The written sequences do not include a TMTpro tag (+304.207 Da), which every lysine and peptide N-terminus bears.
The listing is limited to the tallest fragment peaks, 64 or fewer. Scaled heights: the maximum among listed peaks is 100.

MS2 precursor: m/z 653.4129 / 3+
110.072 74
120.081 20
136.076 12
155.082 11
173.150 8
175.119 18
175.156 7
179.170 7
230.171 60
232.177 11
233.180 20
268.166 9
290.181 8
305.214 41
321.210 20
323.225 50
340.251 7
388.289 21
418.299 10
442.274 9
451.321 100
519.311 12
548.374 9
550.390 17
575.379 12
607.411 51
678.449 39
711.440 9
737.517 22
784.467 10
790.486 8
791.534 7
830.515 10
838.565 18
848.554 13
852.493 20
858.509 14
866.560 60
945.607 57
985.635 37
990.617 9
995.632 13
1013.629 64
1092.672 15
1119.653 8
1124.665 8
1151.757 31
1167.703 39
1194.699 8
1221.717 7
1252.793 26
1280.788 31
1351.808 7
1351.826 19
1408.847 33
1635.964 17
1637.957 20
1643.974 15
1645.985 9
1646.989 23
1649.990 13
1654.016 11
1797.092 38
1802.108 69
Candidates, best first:
  KEFPGLAGVK - 99%
Mods: only the fixed ones; Formula: C73[13C]21H155N15[15N]6O22; Calculated monoisotopic mass: 1957.2182 Da; Mass error: -0.7 ppm; Explained intensity: 50%; Backbone bonds with an ion: 9 of 9; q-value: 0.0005; Protein: Thioredoxin domain-containing protein 5 (TXNDC5, Q8NBS9)
Annotated peaks: 120.08 is immonium F, 155.08 is internal PG, 268.17 is internal PGL, 305.21 is whole tag, 451.32 is y(1)+, 550.39 is y(2)+, 607.41 is y(3)+, 678.45 is y(4)+, 737.52 is b(1)+, 791.53 is y(5)+, 838.57 is a(2)+, 848.55 is y(6)+, 866.56 is b(2)+, 945.61 is y(7)+, 985.64 is a(3)+, 1013.63 is b(3)+, 1092.67 is y(8)+, 1167.70 is b(5)+, 1221.72 is y(9)+, 1252.79 is a(6)+, 1280.79 is b(6)+, 1351.83 is b(7)+, 1408.85 is b(8)+

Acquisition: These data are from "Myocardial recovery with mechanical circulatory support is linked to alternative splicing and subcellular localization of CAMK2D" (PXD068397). Sample species: Homo sapiens. Enzymatic digestion was performed using trypsin. Measured on Q Exactive HF-X. Where isotope peaks gave a fragment's charge, it was converted to its singly charged m/z.